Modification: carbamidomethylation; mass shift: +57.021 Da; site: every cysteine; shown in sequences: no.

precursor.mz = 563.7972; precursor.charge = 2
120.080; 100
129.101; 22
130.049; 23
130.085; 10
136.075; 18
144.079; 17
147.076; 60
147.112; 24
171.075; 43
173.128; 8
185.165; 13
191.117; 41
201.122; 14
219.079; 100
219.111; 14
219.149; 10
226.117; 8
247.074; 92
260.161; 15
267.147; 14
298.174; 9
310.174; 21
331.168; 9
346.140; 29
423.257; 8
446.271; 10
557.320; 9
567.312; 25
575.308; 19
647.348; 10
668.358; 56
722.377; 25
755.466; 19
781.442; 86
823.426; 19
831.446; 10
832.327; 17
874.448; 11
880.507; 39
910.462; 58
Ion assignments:
- y1, 147.112
- y2, 310.174
- y3, 423.257
- y5, 567.312
- y6, 668.358
- y7, 781.442
- y8, 880.507
- b2, 247.074
- b3, 346.140
- y1-H2O, 129.101
- y1-NH3, 130.085
- a2, 219.079
- int. SL-CO, 173.128
- int. SL, 201.122
- imm. Y, 136.075
Likeliest peptide: DMVLTGSLYK
Confidence in the match: 0.90
Modified residues: none | Calculated mass: 1125.5740 Da | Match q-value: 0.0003 | Precursor neutral mass: 1125.580 Da | Order not fixed by the main ion series: D1-M2, G6-S7

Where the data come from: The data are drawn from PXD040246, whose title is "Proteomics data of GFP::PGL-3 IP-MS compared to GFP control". Derived from Caenorhabditis elegans. The protease here was trypsin. Mass spectrometer Orbitrap Exploris 480, fragmentation HCD.